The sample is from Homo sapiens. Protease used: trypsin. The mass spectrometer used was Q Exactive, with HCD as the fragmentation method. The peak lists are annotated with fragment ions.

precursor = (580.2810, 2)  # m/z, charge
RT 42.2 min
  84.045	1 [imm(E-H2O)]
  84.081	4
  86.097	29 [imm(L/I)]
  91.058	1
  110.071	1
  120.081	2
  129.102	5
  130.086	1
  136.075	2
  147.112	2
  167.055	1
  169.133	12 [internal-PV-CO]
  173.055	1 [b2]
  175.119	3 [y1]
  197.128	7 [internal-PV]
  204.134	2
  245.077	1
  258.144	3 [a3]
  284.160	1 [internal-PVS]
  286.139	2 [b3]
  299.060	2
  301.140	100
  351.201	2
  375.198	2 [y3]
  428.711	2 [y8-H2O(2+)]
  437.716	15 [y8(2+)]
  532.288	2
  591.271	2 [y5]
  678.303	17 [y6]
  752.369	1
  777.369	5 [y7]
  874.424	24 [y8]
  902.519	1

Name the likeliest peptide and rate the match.
* DGIPVSSEAER [confident, 99%]

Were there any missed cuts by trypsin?
No, none.

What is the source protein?
Endoplasmic reticulum-Golgi intermediate compartment protein 3 (ERGIC3, Q9Y282), residues 111 to 121.

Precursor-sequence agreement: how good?
Calculated m/z 580.2831 implies an error of -3.6 ppm.